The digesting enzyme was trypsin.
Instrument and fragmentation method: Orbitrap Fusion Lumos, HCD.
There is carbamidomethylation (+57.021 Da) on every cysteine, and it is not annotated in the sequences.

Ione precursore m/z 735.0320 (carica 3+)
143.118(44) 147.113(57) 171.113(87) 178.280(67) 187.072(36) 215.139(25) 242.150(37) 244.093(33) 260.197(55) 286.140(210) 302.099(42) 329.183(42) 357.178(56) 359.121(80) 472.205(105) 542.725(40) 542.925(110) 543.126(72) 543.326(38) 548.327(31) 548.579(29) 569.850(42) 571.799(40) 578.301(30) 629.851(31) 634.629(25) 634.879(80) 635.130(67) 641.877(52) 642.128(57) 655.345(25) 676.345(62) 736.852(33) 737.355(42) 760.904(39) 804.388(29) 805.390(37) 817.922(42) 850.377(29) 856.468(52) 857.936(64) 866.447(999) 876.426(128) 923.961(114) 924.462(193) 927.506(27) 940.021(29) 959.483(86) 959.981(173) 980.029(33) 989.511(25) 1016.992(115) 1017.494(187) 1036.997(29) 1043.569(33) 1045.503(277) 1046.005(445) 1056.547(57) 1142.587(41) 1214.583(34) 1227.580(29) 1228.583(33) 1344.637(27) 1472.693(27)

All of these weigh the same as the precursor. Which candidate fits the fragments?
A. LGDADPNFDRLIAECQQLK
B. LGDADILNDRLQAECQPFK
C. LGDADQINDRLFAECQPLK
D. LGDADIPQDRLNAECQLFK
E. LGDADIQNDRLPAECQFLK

Selected: A, LGDADPNFDRLIAECQQLK. b and y ions matched: 19 for A, 10 for B, 11 for C, 10 for D and 11 for E.

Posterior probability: 0.99
Peak assignments: 147.113: y1 +K | 260.197: y2 +L | 676.345: y5 +CQQ | 805.390: y6 +E | 876.426: y7 +A | 989.511: y8 +I | 629.851: y10^2 +RL | 760.904: y12^2 +FD | 817.922: y13^2 +N | 866.447: y14^2 +P | 923.961: y15^2 +D | 959.483: y16^2 +A | 1016.992: y17^2 +D | 1045.503: y18^2 +G | 171.113: b2 +LG | 286.140: b3 +D | 357.178: b4 +A | 472.205: b5 +D | 1214.583: b11 | 857.936: y14-NH3^2 | 1036.997: y18-NH3^2 | 143.118: a2 | 329.183: a4 | 187.072: internal-DA | 242.150: internal-QL | 244.093: internal-GDA | 302.099: internal-DAD | 359.121: internal-GDAD | 924.462: y15^2 isotope | 959.981: y16^2 isotope | 1017.494: y17^2 isotope | 1046.005: y18^2 isotope